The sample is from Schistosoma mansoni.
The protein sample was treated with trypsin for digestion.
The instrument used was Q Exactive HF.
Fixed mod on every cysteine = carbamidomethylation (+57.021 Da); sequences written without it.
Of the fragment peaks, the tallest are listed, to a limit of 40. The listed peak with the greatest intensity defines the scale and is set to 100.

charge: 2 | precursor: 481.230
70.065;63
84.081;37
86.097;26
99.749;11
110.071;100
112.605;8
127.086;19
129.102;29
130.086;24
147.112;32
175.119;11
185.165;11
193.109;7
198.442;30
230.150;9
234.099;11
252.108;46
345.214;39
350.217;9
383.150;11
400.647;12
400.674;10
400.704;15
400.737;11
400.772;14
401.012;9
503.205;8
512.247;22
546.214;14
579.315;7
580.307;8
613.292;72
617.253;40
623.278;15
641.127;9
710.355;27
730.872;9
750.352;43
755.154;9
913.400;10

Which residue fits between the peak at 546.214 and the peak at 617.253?
The gap is 71.039, which matches alanine (A), residue mass 71.037.

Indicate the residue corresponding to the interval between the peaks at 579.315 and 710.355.
Gap: 131.040 | Match: methionine (M) | Residue mass: 131.040

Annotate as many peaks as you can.
70.065 is imm. P, 84.081 is imm. K-NH3, 110.071 is imm. H, 129.102 is y1-H2O, 130.086 is y1-NH3, 147.112 is y1, 230.150 is y2-H2O, 234.099 is b3-H2O, 252.108 is b3, 345.214 is y3, 383.150 is b4, 503.205 is internal HMYA, 546.214 is b5, 579.315 is y5, 617.253 is b6, 710.355 is y6

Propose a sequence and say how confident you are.
1. GGHMYAPTK (confidence 99%)
Further peaks fit a co-eluting peptide: VIHTSYSR/2 at m/z 481.76, with 175.119 is y1, 350.217 is b3, 512.247 is y4, 613.292 is y5, 750.352 is y6